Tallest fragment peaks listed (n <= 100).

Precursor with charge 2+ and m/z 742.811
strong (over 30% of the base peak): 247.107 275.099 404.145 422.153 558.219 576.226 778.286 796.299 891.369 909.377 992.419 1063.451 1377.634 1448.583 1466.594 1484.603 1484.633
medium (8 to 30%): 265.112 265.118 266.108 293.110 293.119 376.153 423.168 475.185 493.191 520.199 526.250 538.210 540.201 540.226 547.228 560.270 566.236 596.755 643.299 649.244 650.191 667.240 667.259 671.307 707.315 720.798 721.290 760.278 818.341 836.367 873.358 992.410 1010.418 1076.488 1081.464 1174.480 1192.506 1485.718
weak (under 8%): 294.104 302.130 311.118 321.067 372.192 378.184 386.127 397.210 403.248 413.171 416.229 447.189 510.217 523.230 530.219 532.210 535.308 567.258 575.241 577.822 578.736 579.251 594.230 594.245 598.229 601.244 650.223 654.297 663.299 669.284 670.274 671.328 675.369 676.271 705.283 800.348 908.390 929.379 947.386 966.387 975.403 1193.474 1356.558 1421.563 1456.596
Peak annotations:
- a2, 265.118
- b2-18, 275.099
- b2, 293.110
- internal C(cam)C(cam), 321.067
- y3, 378.184
- b3-18, 404.145
- b3, 422.153
- internal YEAT(-h2o), 447.189
- b4-18, 475.185
- b4, 493.191
- y4-18, 520.199
- y9-18^2, 523.230
- y4, 538.210
- b5-18, 558.219
- b5, 576.226
- y10^2, 596.755
- y5-18, 649.244
- y5-17, 650.223
- y5, 667.259
- y11-18^2, 669.284
- b6-18, 671.307
- y6-18, 778.286
- y6, 796.299
- b7-18, 800.348
- b7, 818.341
- y7-18, 891.369
- y7, 909.377
- b8-18, 929.379
- b8, 947.386
- y8-17, 975.403
- y8, 992.419
- y9, 1063.451
- y10-18, 1174.480
- y10, 1192.506
- parent, 1484.603
Potential peptides:
- EYEAT(-h2o)LEEC(cam)C(cam)AK, probability 0.65
- EYEATLE(-h2o)EC(cam)C(cam)AK, probability 0.20
- anything else, probability 0.15
Protein match: Albumin (ALB, P02769)
Position in protein: 375-386
Species: Bos taurus

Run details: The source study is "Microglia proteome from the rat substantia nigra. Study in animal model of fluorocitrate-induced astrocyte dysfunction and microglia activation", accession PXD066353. Taxon: Rattus norvegicus. Experimental condition: material: microglia sorted from substantia nigra; extract: tryptic peptides (SP3). The sample was digested using trypsin. For these measurements the instrument was timsTOF Pro 2.